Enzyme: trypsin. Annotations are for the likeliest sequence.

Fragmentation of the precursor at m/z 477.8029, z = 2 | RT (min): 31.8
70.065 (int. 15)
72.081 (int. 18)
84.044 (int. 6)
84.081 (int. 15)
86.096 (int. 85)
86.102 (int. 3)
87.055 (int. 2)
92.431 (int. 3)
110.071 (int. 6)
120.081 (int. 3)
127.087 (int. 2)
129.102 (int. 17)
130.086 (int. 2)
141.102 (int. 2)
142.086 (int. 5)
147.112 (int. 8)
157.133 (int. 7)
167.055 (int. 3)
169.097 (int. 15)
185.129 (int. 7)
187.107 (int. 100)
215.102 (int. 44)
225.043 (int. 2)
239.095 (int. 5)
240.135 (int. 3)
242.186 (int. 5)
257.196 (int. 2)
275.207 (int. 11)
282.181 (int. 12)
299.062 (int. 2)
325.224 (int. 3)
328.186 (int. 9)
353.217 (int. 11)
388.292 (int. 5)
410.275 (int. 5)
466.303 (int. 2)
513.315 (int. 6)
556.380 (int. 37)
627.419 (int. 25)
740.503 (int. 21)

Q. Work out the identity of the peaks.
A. 70.065 [Imm-P], 72.081 [Imm-V], 84.081 [Imm-K-NH3], 86.096 [Imm-L/I], 129.102 [y1-H2O], 130.086 [y1-NH3], 141.102 [int AP-CO], 147.112 [y1], 157.133 [int IA-CO], 169.097 [int AP], 185.129 [int IA], 187.107 [a2], 215.102 [b2], 240.135 [int APA], 242.186 [int IK], 257.196 [y2-H2O], 275.207 [y2], 282.181 [int IAP], 328.186 [b3], 353.217 [int IAPA], 388.292 [y3], 410.275 [int PAIK], 556.380 [y5], 627.419 [y6], 740.503 [y7]

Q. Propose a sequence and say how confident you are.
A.
- DVIAPAIKK (99%)

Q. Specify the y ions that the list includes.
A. y1, y2, y3, y5, y6 and y7.

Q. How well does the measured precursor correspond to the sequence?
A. Against the calculated m/z of 477.8028, the error is +0.3 ppm.

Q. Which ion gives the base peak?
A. Ion: a2. m/z: 187.107. Corresponds to the first 2 residues (DV), charge 1+, minus CO.

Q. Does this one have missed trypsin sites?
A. The count is 1, after K8.